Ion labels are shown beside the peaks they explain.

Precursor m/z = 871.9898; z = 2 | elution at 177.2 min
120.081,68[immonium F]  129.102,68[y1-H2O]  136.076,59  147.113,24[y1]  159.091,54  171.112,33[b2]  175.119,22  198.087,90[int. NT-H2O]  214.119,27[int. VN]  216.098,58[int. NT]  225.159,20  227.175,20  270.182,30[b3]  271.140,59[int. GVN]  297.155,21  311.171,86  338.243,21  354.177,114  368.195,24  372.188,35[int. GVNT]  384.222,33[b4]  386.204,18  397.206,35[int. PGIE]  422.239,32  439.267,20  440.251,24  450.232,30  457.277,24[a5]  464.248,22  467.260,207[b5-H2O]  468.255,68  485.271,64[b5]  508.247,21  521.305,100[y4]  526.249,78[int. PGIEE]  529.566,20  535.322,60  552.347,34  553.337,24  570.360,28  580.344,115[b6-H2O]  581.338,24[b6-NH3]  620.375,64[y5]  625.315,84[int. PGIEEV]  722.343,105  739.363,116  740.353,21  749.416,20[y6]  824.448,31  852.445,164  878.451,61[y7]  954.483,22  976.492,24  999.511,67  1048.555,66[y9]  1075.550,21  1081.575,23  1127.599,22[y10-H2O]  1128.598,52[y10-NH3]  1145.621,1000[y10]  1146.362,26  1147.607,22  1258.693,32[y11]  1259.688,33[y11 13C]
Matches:
1) IGVNTIPGIEEVNIFK (0.99)
PTMs: none; Theoretical neutral mass: 1741.9614 Da; Error: +2.1 ppm; Share of listed intensity explained: 64%; Bonds covered: 11 of 15

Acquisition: Peptides were produced with trypsin as the protease. Data acquired on Q Exactive.